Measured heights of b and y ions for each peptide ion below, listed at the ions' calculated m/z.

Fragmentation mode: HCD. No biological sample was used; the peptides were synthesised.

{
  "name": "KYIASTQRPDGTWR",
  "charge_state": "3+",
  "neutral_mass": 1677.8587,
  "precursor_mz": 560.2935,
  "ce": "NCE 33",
  "msms": [[175.119, 23, "y1"], [292.166, 7, "b2"], [361.198, 1, "y2"], [366.177, 1, "y6^2"], [405.250, 4, "b3"], [444.228, 2, "y7^2"], [474.767, 1, "b8^2"], [476.287, 2, "b4"], [508.257, 2, "y8^2"], [519.267, 27, "y4"], [558.781, 4, "y9^2"], [580.807, 1, "b10^2"], [602.297, 20, "y10^2"], [634.294, 1, "y5"], [637.815, 61, "y11^2"], [694.357, 100, "y12^2"], [731.347, 11, "y6"], [775.889, 91, "y13^2"]]
}

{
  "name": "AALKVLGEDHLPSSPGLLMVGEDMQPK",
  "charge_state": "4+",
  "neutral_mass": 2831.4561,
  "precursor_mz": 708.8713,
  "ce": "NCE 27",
  "msms": [[143.081, 1, "b2"], [147.113, 3, "y1"], [244.166, 29, "y2"], [256.166, 2, "b3"], [372.224, 4, "y3"], [384.261, 1, "b4"], [452.216, 7, "y8^2"], [483.329, 3, "b5"], [503.265, 7, "y4"], [517.736, 4, "y9^2"], [517.785, 3, "b10^2"], [524.951, 3, "b16^3"], [562.646, 6, "b17^3"], [574.278, 1, "y10^2"], [574.327, 6, "b11^2"], [596.413, 4, "b6"], [600.340, 13, "b18^3"], [618.292, 10, "y5"], [644.020, 3, "b19^3"], [653.434, 1, "b7"], [666.370, 2, "b13^2"], [677.043, 1, "b20^3"], [709.886, 13, "b14^2"], [746.357, 1, "y21^3"], [747.334, 16, "y6"], [782.477, 1, "b8"], [786.923, 52, "b16^2"], [804.356, 100, "y7"], [821.087, 1, "b24^3"], [843.465, 87, "b17^2"], [897.504, 2, "b9"], [900.007, 69, "b18^2"], [903.424, 45, "y8"], [965.527, 22, "b19^2"], [1015.061, 2, "b20^2"], [1034.464, 21, "y9"], [1090.522, 1, "y20^2"], [1147.647, 5, "b11"], [1165.607, 2, "b23^2"], [1317.654, 1, "y12"], [1418.764, 2, "b14"]]
}

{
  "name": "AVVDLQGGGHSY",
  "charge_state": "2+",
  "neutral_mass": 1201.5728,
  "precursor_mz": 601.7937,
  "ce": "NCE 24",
  "msms": [[171.113, 79, "b2"], [182.081, 4, "y1"], [269.113, 6, "y2"], [270.181, 26, "b3"], [353.151, 1, "y7^2"], [385.208, 31, "b4"], [406.172, 5, "y3"], [409.693, 9, "y8^2"], [463.194, 5, "y4"], [498.292, 27, "b5"], [511.257, 2, "b11^2"], [516.741, 65, "y10^2"], [520.215, 12, "y5"], [566.275, 5, "y11^2"], [577.237, 91, "y6"], [626.351, 16, "b6"], [683.372, 4, "b7"], [705.295, 48, "y7"], [740.394, 2, "b8"], [797.415, 1, "b9"], [818.379, 36, "y8"], [933.406, 100, "y9"], [1032.474, 94, "y10"]]
}

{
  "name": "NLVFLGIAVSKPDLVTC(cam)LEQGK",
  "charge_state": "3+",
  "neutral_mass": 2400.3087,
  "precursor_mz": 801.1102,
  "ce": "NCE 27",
  "msms": [[147.113, 4, "y1"], [204.134, 5, "y2"], [228.134, 71, "b2"], [327.203, 76, "b3"], [332.193, 6, "y3"], [461.235, 5, "y4"], [474.271, 18, "b4"], [574.320, 3, "y5"], [587.355, 9, "b5"], [630.319, 7, "y11^2"], [644.377, 6, "b6"], [694.366, 9, "y12^2"], [734.350, 5, "y6"], [737.882, 9, "y13^2"], [757.461, 4, "b7"], [787.416, 19, "y14^2"], [822.935, 33, "y15^2"], [828.498, 4, "b8"], [835.398, 15, "y7"], [879.477, 17, "y16^2"], [907.988, 81, "y17^2"], [934.466, 5, "y8"], [964.530, 37, "y18^2"], [1038.064, 100, "y19^2"], [1047.550, 3, "y9"], [1087.598, 55, "y20^2"], [1259.630, 28, "y11"], [1387.725, 2, "y12"], [1474.757, 6, "y13"]]
}

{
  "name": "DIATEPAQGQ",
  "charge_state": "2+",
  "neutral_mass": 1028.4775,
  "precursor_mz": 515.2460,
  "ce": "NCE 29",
  "msms": [[147.076, 48, "y1"], [204.098, 45, "y2"], [229.118, 44, "b2"], [300.155, 23, "b3"], [332.156, 14, "y3"], [401.203, 11, "b4"], [403.194, 4, "y4"], [500.246, 100, "y5"], [530.246, 9, "b5"], [629.289, 6, "y6"], [698.336, 4, "b7"], [730.337, 4, "y7"], [801.374, 6, "y8"], [826.394, 3, "b8"], [883.416, 2, "b9"]]
}

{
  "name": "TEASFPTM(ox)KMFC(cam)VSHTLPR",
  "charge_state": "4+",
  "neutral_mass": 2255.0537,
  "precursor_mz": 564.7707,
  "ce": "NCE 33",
  "msms": [[175.119, 30, "y1"], [231.098, 100, "b2"], [272.172, 37, "y2"], [302.135, 7, "b3"], [312.185, 10, "y5^2"], [385.256, 11, "y3"], [459.237, 99, "y11^3"], [485.250, 9, "y8^2"], [486.303, 39, "y4"], [541.932, 7, "y13^3"], [558.785, 22, "y9^2"], [574.283, 88, "y14^3"], [623.362, 24, "y5"], [624.305, 8, "y10^2"], [652.316, 9, "y16^3"], [688.352, 21, "y11^2"], [710.394, 60, "y6"], [761.870, 10, "y12^2"], [812.394, 11, "y13^2"], [817.357, 11, "b14^2"], [860.920, 59, "y14^2"], [969.493, 23, "y8"], [1116.562, 27, "y9"], [1247.602, 9, "y10"]]
}

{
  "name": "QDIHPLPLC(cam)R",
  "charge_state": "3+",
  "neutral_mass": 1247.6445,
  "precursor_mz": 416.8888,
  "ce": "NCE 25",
  "msms": [[168.078, 1, "y2^2"], [175.119, 5, "y1"], [224.620, 1, "y3^2"], [244.093, 1, "b2"], [273.147, 25, "y4^2"], [329.689, 34, "y5^2"], [335.150, 19, "y2"], [352.690, 1, "b6^2"], [378.215, 7, "y6^2"], [446.745, 6, "y7^2"], [448.234, 22, "y3"], [494.236, 5, "b4"], [503.287, 3, "y8^2"], [545.286, 100, "y4"], [560.800, 5, "y9^2"], [658.370, 3, "y5"], [755.423, 25, "y6"]]
}

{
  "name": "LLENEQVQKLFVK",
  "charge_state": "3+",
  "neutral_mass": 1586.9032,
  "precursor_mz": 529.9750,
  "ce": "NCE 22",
  "msms": [[147.113, 1, "y1"], [227.175, 18, "b2"], [246.181, 1, "y2"], [356.218, 1, "b3"], [393.250, 1, "y3"], [495.311, 1, "y8^2"], [506.334, 1, "y4"], [559.832, 1, "y9^2"], [598.338, 1, "b10^2"], [599.304, 1, "b5"], [616.854, 10, "y10^2"], [634.429, 1, "y5"], [681.375, 100, "y11^2"], [737.917, 26, "y12^2"], [762.487, 1, "y6"], [861.556, 1, "y7"]]
}

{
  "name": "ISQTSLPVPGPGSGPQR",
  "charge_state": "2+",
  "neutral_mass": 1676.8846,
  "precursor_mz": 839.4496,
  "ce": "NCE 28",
  "msms": [[175.119, 1, "y1"], [201.123, 1, "b2"], [329.182, 2, "b3"], [400.230, 1, "y3"], [426.720, 4, "y9^2"], [430.230, 4, "b4"], [457.252, 2, "y4"], [517.262, 8, "b5"], [524.780, 2, "y11^2"], [544.284, 1, "y5"], [581.322, 2, "y12^2"], [630.346, 9, "b6"], [698.358, 3, "y7"], [727.398, 1, "b7"], [739.392, 1, "y15^2"], [755.379, 2, "y8"], [826.467, 4, "b8"], [852.432, 75, "y9"], [951.501, 3, "y10"], [980.541, 1, "b10"], [1048.553, 100, "y11"], [1161.637, 7, "y12"], [1248.670, 7, "y13"], [1349.717, 3, "y14"]]
}

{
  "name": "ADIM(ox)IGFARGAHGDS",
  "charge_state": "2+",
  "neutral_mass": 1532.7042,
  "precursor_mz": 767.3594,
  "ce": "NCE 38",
  "msms": [[106.050, 2, "y1"], [187.071, 17, "b2"], [221.077, 1, "y2"], [300.155, 81, "b3"], [415.157, 33, "y4"], [447.191, 38, "b4"], [486.194, 3, "y5"], [487.726, 3, "y10^2"], [543.216, 10, "y6"], [544.268, 5, "y11^2"], [560.284, 5, "b11^2"], [617.296, 1, "b6"], [617.785, 5, "y12^2"], [674.327, 1, "y13^2"], [699.317, 9, "y7"], [770.354, 15, "y8"], [917.422, 17, "y9"], [974.444, 100, "y10"], [1048.524, 2, "b10"], [1087.528, 50, "y11"], [1119.562, 4, "b11"], [1234.563, 4, "y12"]]
}